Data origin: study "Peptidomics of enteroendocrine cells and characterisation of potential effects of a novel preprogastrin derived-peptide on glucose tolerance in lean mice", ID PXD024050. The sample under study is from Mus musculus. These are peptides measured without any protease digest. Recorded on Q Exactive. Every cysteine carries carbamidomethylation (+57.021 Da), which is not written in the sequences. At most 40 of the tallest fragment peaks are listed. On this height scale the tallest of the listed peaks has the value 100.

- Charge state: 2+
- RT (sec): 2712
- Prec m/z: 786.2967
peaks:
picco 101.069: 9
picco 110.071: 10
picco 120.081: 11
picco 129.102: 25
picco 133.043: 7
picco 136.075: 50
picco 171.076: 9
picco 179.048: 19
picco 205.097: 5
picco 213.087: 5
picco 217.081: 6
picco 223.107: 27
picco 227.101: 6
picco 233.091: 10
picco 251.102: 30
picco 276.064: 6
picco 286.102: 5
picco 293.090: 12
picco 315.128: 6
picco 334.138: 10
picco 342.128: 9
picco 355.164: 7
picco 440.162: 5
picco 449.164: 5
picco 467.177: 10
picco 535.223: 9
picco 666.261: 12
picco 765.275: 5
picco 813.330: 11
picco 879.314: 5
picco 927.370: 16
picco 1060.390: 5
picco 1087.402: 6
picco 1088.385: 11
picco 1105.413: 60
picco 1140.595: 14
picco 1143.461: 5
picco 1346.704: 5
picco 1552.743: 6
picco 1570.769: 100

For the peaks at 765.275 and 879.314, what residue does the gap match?
The gap amounts to 114.039; the matching residue is asparagine (N) at residue mass 114.043.

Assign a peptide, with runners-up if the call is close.
  YSTDPENGHMFNC	0.99

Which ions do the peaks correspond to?
179.05 y1, 293.09 y2, 440.16 y3, 765.28 y6, 879.31 y7, 1105.41 y9, 251.10 b2, 467.18 b4, 276.06 y2-NH3, 1087.40 y9-H2O, 1088.39 y9-NH3, 233.09 b2-H2O, 334.14 b3-H2O, 449.16 b4-H2O, 223.11 a2, 213.09 DP internal, 217.08 TD internal, 227.10 PE internal, 342.13 DPE internal, 535.22 PENGH internal, 666.26 PENGHM internal, 110.07 H immonium, 120.08 F immonium, 133.04 C(cam) immonium, 136.08 Y immonium

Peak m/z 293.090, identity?
m/z 293.090: y2, the last 2 residues (NC), charge 1+.

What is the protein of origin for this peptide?
Glutathione S-transferase 3, mitochondrial (Mgst3, Q9CPU4), residues 44 to 56.

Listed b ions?
b2 and b4.